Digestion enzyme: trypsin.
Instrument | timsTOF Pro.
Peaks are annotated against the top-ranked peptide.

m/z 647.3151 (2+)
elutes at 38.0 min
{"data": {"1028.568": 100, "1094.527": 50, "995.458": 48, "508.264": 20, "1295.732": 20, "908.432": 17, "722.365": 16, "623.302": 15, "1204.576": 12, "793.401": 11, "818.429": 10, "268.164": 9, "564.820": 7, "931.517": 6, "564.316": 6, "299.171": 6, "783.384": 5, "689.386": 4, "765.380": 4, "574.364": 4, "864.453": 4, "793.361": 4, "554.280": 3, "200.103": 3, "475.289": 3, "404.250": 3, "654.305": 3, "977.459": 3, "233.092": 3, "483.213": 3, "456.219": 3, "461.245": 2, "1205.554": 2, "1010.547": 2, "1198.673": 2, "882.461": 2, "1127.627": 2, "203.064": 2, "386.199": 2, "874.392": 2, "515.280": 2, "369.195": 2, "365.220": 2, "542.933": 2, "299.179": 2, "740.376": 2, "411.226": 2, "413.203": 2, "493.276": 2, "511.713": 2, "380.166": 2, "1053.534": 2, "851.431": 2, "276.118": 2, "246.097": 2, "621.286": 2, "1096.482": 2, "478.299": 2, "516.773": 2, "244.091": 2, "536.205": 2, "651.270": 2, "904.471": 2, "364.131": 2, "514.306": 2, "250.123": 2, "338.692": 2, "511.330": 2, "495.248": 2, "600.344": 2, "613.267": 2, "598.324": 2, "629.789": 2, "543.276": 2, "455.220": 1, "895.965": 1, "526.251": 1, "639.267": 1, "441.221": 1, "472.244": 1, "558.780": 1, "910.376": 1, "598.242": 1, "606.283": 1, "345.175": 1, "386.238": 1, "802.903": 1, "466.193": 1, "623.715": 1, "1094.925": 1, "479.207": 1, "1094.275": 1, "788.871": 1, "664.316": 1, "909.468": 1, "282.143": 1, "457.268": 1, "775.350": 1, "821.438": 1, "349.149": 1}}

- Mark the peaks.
  508.264 y3 | 623.302 y4 | 722.365 y5 | 793.401 y6 | 908.432 y7 | 995.458 y8 | 1094.527 y9 | 200.103 b2 | 299.171 b3 | 386.199 b4 | 977.459 y8-H2O | 1204.576 y10-H2O | 1205.554 y10-NH3 | 282.143 b3-NH3 | 483.213 b5-H2O | 654.305 b7-NH3

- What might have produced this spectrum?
  AQVSDAVDFWR
Assignment confidence: 0.99

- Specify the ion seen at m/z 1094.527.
  mz=1094.527; ion=y9; description=the last 9 residues (VSDAVDFWR), charge 1+

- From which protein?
  histidine kinase (CCNA_01777, A0A0H3C7D7), residues 273 to 283.